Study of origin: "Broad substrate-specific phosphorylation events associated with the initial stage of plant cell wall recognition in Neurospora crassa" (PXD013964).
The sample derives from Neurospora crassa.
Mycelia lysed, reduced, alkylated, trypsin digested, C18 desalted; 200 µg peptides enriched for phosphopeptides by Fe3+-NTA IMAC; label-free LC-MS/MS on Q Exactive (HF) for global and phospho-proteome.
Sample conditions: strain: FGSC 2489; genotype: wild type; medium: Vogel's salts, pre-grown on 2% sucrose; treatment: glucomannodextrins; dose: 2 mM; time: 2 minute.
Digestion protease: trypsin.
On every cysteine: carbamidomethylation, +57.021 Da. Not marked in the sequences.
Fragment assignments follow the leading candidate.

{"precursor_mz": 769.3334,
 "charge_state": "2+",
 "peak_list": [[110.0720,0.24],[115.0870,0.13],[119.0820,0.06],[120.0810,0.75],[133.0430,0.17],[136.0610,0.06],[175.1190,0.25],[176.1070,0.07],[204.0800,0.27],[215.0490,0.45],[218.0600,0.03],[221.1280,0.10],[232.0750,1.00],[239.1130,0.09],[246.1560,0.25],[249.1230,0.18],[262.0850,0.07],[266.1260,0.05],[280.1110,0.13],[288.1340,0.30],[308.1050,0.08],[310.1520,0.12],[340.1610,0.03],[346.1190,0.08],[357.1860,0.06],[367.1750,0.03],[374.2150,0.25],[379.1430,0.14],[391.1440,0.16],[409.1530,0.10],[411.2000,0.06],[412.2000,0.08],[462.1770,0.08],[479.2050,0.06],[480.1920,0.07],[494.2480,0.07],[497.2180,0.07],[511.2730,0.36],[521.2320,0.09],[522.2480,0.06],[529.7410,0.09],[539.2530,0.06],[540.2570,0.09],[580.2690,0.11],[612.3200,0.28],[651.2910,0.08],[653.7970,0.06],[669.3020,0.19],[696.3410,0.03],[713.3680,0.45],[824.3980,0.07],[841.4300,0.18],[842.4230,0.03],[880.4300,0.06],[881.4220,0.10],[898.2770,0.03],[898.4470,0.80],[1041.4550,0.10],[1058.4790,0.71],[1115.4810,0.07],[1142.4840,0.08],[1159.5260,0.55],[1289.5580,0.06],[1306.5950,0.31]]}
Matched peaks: y1 175.1190, y2 246.1560, y3 374.2150, y4 511.2730, y5 612.3200, y6 713.3680, y6++ 357.1860, y7 841.4300, y8 898.4470, y9 1058.4790, y9++ 529.7410, y10 1159.5260, y10++ 580.2690, y11 1306.5950, y11++ 653.7970, b2 232.0750, b3 379.1430, b4 480.1920, y4-NH3 494.2480, y6-NH3 696.3410, y7-NH3 824.3980, y8-H2O 880.4300, y8-NH3 881.4220, y9-NH3 1041.4550, y9-NH3++ 521.2320, y11-NH3 1289.5580, b4-H2O 462.1770, a2 204.0800, int CG 218.0600, int FT-CO 221.1280, int TH 239.1130, int FT 249.1230, int TC 262.0850, int HQ 266.1260, int CF-CO 280.1110, int CF 308.1050, int TTH 340.1610, int CGQ 346.1190, int THQ 367.1750, int CFT-H2O 391.1440, int CFT 409.1530, imm H 110.0720, imm F 120.0810, imm C(cam) 133.0430
Likeliest peptide: ACFTCGQTTHQAR - 99%
Modifications: only the fixed ones | Molecular formula: C61H96N22O21S2 | Monoisotopic mass: 1536.6562 Da | Explained intensity: 81% | Bond coverage: 11 of 12 | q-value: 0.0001 | Precursor neutral mass: 1536.652 Da